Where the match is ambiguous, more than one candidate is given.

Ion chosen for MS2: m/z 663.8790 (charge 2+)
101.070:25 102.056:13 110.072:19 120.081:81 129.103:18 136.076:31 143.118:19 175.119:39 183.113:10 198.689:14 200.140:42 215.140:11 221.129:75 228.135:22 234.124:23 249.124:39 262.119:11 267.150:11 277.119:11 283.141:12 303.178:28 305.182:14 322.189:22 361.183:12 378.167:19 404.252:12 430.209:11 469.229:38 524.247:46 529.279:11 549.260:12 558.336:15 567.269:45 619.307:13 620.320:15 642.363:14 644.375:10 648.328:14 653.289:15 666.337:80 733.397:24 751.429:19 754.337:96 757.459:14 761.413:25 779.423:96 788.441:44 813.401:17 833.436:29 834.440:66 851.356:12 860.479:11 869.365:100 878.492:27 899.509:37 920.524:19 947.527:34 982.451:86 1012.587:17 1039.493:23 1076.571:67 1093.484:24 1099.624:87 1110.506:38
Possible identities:
1) NISLNNLAQIAR 90%
Mods: none
Formula: C56H99N19O18
Precursor error: +1.4 ppm
Explained intensity: 14%
Bonds covered: 5 of 11
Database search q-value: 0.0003
Protein match: Sugar ABC transporter ATP-binding protein (FUT82_10665, A0AAE6M7D1)
Fragment annotation: 1099.624 is y10; 200.140 is a2; 175.119 is y1; 899.509 is y8; 101.070 is imm. Q; 228.135 is b2; 1012.587 is y9; 558.336 is y5

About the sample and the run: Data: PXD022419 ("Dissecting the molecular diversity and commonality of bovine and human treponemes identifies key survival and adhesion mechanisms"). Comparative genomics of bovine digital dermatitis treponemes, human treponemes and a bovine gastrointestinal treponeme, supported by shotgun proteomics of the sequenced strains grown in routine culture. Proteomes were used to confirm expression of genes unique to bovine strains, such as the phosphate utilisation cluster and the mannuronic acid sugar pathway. Conditions of this sample: organism: Treponema phagedenis; material: cell pellet. Digested with trypsin. The mass spectrometer used for acquisition was Q Exactive.